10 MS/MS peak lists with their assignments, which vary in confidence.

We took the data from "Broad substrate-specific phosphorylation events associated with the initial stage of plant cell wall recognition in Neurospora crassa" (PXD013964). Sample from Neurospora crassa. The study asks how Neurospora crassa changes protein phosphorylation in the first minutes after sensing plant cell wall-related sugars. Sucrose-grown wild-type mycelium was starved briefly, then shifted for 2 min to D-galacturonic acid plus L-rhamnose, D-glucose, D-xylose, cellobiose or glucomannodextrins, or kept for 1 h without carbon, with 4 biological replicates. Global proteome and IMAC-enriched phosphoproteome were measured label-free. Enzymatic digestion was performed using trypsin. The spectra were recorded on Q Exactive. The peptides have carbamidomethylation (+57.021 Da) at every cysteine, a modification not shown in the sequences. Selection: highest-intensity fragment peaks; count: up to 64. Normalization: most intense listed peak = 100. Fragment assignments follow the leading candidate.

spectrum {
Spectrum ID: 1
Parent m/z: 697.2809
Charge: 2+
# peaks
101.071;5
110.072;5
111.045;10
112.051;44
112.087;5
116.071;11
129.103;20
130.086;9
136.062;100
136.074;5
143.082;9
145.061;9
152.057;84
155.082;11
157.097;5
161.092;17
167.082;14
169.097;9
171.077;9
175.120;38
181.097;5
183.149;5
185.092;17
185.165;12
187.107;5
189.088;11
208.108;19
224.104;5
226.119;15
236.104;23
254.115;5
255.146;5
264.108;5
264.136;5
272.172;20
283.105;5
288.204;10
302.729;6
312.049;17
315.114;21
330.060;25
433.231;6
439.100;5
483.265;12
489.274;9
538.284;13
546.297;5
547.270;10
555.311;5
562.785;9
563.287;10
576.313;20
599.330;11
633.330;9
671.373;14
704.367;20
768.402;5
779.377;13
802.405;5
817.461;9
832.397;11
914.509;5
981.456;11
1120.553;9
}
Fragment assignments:
175.120 → y1
315.114 → b3-H3PO4
272.172 → y2
779.377 → y7
981.456 → y9
112.087 → immonium R-NH3
255.146 → y2-NH3
Best match: S[Phospho]MNTTSTMTSPR
Estimated probability: 85%
Not ruled out: none of these (15%)
Explained intensity: 13%
Species: Neurospora crassa
Neutral mass: 1392.547 Da

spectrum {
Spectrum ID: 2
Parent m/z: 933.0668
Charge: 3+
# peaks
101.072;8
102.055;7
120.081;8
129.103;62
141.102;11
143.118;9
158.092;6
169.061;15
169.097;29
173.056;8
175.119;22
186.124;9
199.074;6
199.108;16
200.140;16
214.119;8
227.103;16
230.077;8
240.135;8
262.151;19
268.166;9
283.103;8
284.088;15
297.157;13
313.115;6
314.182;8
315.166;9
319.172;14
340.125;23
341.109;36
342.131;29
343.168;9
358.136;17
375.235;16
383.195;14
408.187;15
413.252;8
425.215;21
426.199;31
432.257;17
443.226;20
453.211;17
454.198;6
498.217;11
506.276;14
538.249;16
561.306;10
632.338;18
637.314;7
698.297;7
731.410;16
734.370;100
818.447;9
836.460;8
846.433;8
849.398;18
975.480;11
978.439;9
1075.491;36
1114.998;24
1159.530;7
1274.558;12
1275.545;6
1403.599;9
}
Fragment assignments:
341.109 → b4-NH3
1114.998 → y21-H3PO4 2+
340.125 → b4-H2O
175.119 → y1
632.338 → y6
453.211 → b5-H2O
358.136 → b4
432.257 → y4
731.410 → y7
284.088 → b3-NH3
169.061 → b2-NH3
383.195 → int. DGIP
319.172 → y3
1274.558 → y12-H3PO4
498.217 → int. PAVDD
975.480 → y9
561.306 → y5
268.166 → int. GIP
1403.599 → y13-H3PO4
101.072 → a1
846.433 → y8
283.103 → b3-H2O
230.077 → int. GDG
1159.530 → y11-H3PO4
102.055 → immonium E
158.092 → a2
454.198 → b5-NH3
Best match: QGDGIPAVDDAEKEDS[Phospho]DEDVAELSGR
Estimated probability: 90%
Explained intensity: 36%
Species: Neurospora crassa
Neutral mass: 2796.179 Da

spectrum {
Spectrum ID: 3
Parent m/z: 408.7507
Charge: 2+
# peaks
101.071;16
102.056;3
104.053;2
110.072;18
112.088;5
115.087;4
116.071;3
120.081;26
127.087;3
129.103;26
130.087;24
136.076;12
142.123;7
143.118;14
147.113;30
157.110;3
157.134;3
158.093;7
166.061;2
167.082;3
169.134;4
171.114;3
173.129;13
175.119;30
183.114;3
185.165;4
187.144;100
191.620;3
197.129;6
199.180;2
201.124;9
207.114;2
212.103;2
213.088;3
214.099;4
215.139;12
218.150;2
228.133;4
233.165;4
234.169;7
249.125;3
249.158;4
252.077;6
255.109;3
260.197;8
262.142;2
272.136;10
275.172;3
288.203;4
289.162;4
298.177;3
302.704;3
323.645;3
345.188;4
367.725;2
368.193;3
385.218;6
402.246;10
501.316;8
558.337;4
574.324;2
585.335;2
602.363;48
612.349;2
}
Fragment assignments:
187.144 → a2
602.363 → y5
175.119 → y1
173.129 → int. TV-CO
215.139 → b2
402.246 → y3
272.136 → y2-NH3
201.124 → int. TV
501.316 → y4
158.093 → y1-NH3
385.218 → y3-NH3
197.129 → b2-H2O
112.088 → immonium R-NH3
289.162 → y2
228.133 → int. IN
157.110 → y1-H2O
183.114 → int. TV-H2O
298.177 → b3-H2O
585.335 → y5-NH3
Best match: TITVINR
Estimated probability: 99%
Explained intensity: 49%
Species: Neurospora crassa
Neutral mass: 815.487 Da

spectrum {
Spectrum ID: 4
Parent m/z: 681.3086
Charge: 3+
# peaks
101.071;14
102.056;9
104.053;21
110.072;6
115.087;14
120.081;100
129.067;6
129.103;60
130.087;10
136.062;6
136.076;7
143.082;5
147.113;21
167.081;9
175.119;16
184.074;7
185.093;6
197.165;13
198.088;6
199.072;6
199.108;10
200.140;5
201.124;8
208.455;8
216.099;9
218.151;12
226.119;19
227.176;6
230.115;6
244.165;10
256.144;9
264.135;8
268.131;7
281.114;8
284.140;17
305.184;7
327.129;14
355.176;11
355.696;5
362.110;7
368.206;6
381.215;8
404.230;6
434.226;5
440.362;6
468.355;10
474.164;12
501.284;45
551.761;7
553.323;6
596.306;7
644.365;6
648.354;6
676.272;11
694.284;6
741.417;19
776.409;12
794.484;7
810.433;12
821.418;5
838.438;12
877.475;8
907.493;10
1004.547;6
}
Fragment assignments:
120.081 → immonium F
129.103 → y1-H2O
501.284 → y4
147.113 → y1
104.053 → immonium M
101.071 → immonium Q
776.409 → y7
218.151 → y2
676.272 → b6-H2O
355.176 → int. PWA
130.087 → y1-NH3
199.108 → b2
381.215 → b4-H2O
201.124 → y2-NH3
596.306 → b6-H3PO4
268.131 → b3-H2O
648.354 → y5
404.230 → y3
230.115 → int. TGA
694.284 → b6
821.418 → b8-H3PO4
200.140 → y2-H2O
Best match: TPSIQS[Phospho]PQMDTGAFPWAK
Estimated probability: 55%
Not ruled out: TPS[Phospho]IQSPQMDTGAFPWAK (35%); T[Phospho]PSIQSPQMDTGAFPWAK (10%)
Localization is not certain.
Species: Neurospora crassa
Neutral mass: 2040.904 Da

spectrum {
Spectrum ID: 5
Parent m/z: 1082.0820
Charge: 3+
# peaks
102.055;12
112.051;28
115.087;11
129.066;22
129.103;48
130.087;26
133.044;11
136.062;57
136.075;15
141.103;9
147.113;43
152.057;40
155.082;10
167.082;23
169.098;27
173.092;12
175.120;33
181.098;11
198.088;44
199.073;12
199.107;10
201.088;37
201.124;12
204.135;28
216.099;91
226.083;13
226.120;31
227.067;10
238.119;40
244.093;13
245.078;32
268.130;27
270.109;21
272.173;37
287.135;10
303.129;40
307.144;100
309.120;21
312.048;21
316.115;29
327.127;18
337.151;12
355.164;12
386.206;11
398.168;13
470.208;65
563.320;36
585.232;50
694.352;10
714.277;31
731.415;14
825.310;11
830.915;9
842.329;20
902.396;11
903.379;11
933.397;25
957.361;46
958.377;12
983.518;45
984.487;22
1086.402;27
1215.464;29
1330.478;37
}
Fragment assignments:
307.144 → y2
216.099 → b2
470.208 → y3
585.232 → y4
129.103 → y1-H2O
957.361 → y7
198.088 → b2-H2O
147.113 → y1
303.129 → b3
1330.478 → y10
201.088 → int. AE
245.078 → int. ED
714.277 → y5
316.115 → int. AED
1215.464 → y9
1086.402 → y8
130.087 → y1-NH3
842.329 → y6
136.075 → immonium Y
244.093 → int. EN
226.083 → int. EN-H2O
173.092 → int. TA
102.055 → immonium E
199.073 → b2-NH3
181.098 → int. PT-H2O
902.396 → b10-H3PO4
133.044 → immonium C(cam)
825.310 → y6-NH3
155.082 → int. TA-H2O
199.107 → int. PT
287.135 → int. NTA
227.067 → int. ED-H2O
Best match: TNSPTS[Phospho]SSSAAEDIAENTADEEDQEDYCK
Estimated probability: 20%
Not ruled out: TNSPTSS[Phospho]SSAAEDIAENTADEEDQEDYCK (20%); TNSPTSSS[Phospho]SAAEDIAENTADEEDQEDYCK (15%); TNSPTSSSS[Phospho]AAEDIAENTADEEDQEDYCK (15%); none of these (30%)
Localization is not certain.
Neutral mass: 3243.224 Da

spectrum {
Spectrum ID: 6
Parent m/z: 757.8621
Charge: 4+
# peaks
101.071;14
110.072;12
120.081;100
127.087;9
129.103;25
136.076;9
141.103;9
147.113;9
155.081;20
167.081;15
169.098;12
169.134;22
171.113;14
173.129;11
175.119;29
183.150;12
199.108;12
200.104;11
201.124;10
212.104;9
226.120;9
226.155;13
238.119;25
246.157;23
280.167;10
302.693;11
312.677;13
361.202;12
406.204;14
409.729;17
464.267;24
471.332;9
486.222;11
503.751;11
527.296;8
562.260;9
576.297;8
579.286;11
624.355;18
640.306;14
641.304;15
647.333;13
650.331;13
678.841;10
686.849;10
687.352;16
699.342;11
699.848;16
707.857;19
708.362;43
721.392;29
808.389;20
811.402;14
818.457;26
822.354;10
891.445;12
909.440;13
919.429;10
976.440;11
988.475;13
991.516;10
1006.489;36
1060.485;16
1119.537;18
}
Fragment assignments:
120.081 → immonium F
1006.489 → y10
175.119 → y1
464.267 → y4
246.157 → y2
808.389 → y8
1119.537 → b11
1060.485 → b21 2+
101.071 → immonium Q
909.440 → y9
988.475 → y10-H2O
650.331 → y6
110.072 → immonium H
183.150 → a2
891.445 → b9
503.751 → y10 2+
579.286 → y5
678.841 → b14-H3PO4 2+
562.260 → y5-NH3
212.104 → int. GPG
Best match: IPGPGHGQFPMPAS[Phospho]PAFGPVPTSAADFAAR
Estimated probability: 90%
Explained intensity: 39%
Species: Neurospora crassa
Neutral mass: 3027.419 Da

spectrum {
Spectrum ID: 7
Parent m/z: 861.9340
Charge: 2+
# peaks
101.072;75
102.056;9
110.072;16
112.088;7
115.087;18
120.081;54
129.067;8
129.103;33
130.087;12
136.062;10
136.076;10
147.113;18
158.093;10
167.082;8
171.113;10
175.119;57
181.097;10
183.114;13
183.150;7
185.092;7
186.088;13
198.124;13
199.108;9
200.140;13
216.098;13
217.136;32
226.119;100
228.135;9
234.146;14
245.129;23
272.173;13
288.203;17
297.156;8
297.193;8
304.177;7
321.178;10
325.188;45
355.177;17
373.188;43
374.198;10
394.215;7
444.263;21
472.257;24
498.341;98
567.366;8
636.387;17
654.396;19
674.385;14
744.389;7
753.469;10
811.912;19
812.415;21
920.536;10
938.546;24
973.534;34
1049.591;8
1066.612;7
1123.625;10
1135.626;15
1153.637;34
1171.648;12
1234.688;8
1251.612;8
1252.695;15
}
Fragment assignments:
498.341 → y4
101.072 → immonium Q
175.119 → y1
120.081 → immonium F
325.188 → int. PQV
373.188 → b3
1153.637 → y11-H3PO4
217.136 → a2
472.257 → b4
938.546 → y9-H3PO4
245.129 → b2
444.263 → a4
654.396 → y6-H3PO4
288.203 → y2
355.177 → b3-H2O
1252.695 → y12-H3PO4
158.093 → y1-NH3
753.469 → y7-H3PO4
1251.612 → y11
567.366 → y5-H3PO4
1066.612 → y10-H3PO4
112.088 → immonium R-NH3
Best match: FPQVSQGQVSS[Phospho]PIIR
Estimated probability: 95%
Not ruled out: FPQVSQGQVS[Phospho]SPIIR (5%)
Localization is not certain.
Explained intensity: 51%
Species: Neurospora crassa
Neutral mass: 1721.853 Da

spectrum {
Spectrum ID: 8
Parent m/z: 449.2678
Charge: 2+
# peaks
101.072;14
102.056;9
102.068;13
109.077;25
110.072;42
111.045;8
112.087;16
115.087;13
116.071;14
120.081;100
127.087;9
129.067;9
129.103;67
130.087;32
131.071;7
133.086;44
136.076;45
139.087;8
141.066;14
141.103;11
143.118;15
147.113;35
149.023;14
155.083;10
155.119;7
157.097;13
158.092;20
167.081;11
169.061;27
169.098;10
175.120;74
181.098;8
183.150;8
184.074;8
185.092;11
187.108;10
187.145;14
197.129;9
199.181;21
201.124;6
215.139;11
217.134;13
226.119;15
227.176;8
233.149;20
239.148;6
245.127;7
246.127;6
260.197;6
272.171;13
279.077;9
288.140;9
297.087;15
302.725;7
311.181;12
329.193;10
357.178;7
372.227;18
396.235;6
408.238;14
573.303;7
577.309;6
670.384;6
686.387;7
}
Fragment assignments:
175.120 → y1
158.092 → y1-NH3
112.087 → immonium R-NH3
408.238 → b4-H2O
272.171 → y2
311.181 → b3-H2O
329.193 → b3
Best match: TRAPTVPR
Estimated probability: 90%
Explained intensity: 15%
Species: Neurospora crassa
Neutral mass: 896.521 Da

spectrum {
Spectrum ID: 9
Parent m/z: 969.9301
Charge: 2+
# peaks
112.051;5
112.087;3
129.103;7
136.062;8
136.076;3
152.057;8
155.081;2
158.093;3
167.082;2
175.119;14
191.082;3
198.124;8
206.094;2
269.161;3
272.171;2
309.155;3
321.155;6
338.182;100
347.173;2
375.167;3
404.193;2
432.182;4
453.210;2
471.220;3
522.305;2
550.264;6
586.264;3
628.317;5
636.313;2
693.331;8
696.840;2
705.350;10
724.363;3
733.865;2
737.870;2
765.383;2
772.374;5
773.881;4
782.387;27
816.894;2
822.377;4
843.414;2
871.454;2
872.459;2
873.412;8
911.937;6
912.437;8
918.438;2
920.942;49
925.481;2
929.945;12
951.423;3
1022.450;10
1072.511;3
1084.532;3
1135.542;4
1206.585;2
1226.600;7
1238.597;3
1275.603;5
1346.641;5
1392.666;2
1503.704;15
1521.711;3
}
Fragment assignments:
338.182 → y2
920.942 → precursor-H3PO4 2+
782.387 → y16 2+
1503.704 → b17-H3PO4
175.119 → y1
705.350 → y14 2+
550.264 → y4
321.155 → y2-NH3
628.317 → y12 2+
773.881 → y16-NH3 2+
191.082 → b2-H2O
309.155 → int. PGPG
586.264 → b7-H3PO4
375.167 → b4-H3PO4
158.093 → y1-NH3
1238.597 → y12-NH3
112.087 → immonium R-NH3
136.076 → immonium Y
733.865 → y15 2+
843.414 → y7-NH3
696.840 → y14-NH3 2+
816.894 → y17-H3PO4 2+
155.081 → int. PG
1392.666 → y14-NH3
453.210 → y3
Best match: [Gln->pyro-Glu]-QPS[Phospho]PGPGPGPGSGPRPDYR
Estimated probability: 99%
Explained intensity: 61%
Species: Neurospora crassa
Neutral mass: 1937.846 Da

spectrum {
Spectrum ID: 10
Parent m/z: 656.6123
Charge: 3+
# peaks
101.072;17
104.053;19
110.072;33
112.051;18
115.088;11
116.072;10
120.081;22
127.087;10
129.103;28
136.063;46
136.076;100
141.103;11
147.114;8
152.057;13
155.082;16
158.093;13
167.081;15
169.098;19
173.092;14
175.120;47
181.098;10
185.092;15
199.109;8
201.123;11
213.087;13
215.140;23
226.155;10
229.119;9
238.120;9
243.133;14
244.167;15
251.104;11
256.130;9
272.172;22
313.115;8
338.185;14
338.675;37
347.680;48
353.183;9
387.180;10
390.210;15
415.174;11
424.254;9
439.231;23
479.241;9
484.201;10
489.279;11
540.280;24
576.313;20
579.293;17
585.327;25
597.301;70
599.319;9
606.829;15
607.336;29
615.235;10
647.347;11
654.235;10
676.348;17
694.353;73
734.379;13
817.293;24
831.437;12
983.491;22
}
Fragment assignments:
136.076 → immonium Y
175.120 → y1
576.313 → y6
104.053 → immonium M
101.072 → immonium Q
390.210 → y4
734.379 → y8
158.093 → y1-NH3
831.437 → y9
201.123 → a2
647.347 → y7
489.279 → y5
238.120 → int. PSA-H2O
229.119 → b2
256.130 → int. PSA
Best match: IDQSYMMTS[Phospho]PSASVAGSR
Estimated probability: 50%
Not ruled out: IDQSYMMT[Phospho]SPSASVAGSR (25%); IDQSY[Phospho]MMTSPSASVAGSR (5%); IDQS[Phospho]YMMTSPSASVAGSR (5%)
Localization is not certain.
Species: Neurospora crassa
Neutral mass: 1966.815 Da